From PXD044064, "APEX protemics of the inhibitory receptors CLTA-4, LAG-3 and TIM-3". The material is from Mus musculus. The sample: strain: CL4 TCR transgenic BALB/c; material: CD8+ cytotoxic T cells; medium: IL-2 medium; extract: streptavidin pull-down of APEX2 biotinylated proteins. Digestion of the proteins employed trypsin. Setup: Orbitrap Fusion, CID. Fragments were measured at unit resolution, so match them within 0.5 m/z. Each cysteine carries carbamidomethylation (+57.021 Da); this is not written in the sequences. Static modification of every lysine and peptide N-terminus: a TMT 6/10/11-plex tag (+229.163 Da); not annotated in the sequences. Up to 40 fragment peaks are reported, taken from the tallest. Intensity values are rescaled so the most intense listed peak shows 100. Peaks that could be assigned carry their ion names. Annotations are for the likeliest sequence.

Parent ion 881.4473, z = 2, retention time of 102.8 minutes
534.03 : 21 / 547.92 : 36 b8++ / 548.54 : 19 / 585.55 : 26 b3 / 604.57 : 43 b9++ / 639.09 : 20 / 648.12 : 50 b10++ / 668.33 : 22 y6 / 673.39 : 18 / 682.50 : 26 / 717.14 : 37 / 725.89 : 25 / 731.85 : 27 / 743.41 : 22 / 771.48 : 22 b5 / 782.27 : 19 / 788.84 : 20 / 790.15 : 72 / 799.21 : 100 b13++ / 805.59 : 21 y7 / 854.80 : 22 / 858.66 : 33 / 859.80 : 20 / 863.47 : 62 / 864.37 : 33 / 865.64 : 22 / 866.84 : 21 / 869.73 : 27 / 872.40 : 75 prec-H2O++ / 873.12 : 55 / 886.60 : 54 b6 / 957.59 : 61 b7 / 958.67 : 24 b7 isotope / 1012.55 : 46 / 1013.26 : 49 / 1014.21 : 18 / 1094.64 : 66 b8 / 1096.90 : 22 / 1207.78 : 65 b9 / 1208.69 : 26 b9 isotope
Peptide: LLEGEDAHLSSSQF (confidence 0.98)
Mods: only the fixed ones
Explained intensity: 48%
Bonds covered: 8 of 13
Precursor neutral mass: 1760.880 Da